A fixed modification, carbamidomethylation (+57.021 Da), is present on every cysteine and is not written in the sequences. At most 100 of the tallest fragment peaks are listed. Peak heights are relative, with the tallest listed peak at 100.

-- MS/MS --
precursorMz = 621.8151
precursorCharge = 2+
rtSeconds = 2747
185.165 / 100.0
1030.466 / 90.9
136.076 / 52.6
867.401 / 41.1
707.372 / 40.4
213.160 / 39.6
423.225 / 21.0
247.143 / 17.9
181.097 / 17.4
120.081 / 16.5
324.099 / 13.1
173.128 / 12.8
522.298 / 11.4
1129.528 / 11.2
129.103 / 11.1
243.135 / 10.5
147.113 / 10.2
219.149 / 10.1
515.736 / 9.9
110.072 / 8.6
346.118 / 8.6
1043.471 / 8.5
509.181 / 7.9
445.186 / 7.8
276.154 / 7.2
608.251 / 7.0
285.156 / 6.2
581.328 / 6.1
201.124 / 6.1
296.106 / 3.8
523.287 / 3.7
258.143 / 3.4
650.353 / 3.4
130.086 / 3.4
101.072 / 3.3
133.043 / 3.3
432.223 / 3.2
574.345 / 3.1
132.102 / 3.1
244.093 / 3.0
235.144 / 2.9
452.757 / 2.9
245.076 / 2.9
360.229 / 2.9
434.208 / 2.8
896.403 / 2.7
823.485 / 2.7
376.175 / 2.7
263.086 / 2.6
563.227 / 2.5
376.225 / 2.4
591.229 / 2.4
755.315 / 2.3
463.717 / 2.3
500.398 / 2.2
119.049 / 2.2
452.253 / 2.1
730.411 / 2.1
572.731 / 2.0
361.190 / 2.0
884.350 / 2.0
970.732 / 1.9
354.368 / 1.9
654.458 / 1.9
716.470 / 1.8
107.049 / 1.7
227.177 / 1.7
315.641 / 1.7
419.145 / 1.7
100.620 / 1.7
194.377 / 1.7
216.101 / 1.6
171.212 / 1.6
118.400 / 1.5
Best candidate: IVYCGQVFEK
Conf.: 0.99
Elemental formula: C57H87N13O16S
Precursor mass error: +3.4 ppm
Bonds covered: 9 of 9
Residues whose order the peaks leave open: none
Assignments:
| m/z | ion |
|---|---|
| 101.072 | Q immonium |
| 120.081 | F immonium |
| 129.103 | y1-H2O |
| 130.086 | y1-NH3 |
| 133.043 | C(cam) immonium |
| 136.076 | Y immonium |
| 147.113 | y1 |
| 185.165 | a2 |
| 213.160 | b2 |
| 219.149 | internal VF-CO |
| 247.143 | internal VF |
| 258.143 | y2-H2O |
| 276.154 | y2 |
| 285.156 | internal GQV |
| 296.106 | internal YC-CO |
| 324.099 | internal YC |
| 346.118 | internal CGQ |
| 376.225 | b3 |
| 423.225 | y3 |
| 432.223 | internal GQVF |
| 434.208 | y7++ |
| 445.186 | internal CGQV |
| 509.181 | internal YCGQ |
| 515.736 | y8++ |
| 522.298 | y4 |
| 650.353 | y5 |
| 707.372 | y6 |
| 867.401 | y7 |
| 1030.466 | y8 |
| 1129.528 | y9 |

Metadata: The specimen is from Homo sapiens. Sample details: strain: SUP-B15; material: cells; extract: HLA class I bound peptides (immunoprecipitation); method: Q Exactive. MS2 fragmentation method: HCD.